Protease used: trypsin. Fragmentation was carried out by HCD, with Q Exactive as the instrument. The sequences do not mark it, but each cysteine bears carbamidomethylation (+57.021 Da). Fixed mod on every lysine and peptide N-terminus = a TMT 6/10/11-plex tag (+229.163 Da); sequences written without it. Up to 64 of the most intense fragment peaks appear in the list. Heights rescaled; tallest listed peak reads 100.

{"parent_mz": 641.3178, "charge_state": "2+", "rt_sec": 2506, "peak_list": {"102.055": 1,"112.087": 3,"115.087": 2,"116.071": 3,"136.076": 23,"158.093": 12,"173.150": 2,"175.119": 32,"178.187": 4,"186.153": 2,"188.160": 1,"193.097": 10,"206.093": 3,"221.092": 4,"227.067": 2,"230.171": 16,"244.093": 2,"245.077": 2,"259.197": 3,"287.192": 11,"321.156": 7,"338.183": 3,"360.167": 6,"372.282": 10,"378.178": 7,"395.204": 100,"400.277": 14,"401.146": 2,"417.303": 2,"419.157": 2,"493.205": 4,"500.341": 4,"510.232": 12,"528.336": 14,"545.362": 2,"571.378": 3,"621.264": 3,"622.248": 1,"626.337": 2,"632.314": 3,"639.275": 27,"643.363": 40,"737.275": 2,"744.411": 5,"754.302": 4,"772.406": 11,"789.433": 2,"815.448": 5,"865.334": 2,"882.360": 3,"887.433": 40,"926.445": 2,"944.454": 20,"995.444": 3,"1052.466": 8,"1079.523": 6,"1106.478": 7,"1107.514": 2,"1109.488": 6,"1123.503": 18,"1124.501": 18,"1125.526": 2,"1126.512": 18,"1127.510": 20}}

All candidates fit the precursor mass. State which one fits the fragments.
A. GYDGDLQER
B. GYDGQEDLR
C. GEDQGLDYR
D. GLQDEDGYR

Answer: D
Tally of matched b and y ions: 4 for A, 4 for B, 6 for C and 16 for D.

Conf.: very strong
What each peak is:
102.055 → imm. E
112.087 → imm. R-NH3
136.076 → imm. Y
158.093 → y1-NH3
175.119 → y1
193.097 → internal GY-CO
221.092 → internal GY
227.067 → internal DE-H2O
230.171 → intact tag
244.093 → internal QD
245.077 → internal DE
259.197 → a1
287.192 → b1
321.156 → y2-NH3
338.183 → y2
372.282 → a2
378.178 → y3-NH3
395.204 → y3
400.277 → b2
493.205 → y4-NH3
500.341 → a3
510.232 → y4
528.336 → b3
621.264 → y5-H2O
622.248 → y5-NH3
626.337 → b4-NH3
632.314 → precursor-H2O++
639.275 → y5
643.363 → b4
737.275 → y6-NH3
744.411 → a5
754.302 → y6
772.406 → b5
865.334 → y7-NH3
882.360 → y7
887.433 → b6
926.445 → b7-H2O
944.454 → b7
995.444 → y8
1079.523 → a8
1107.514 → b8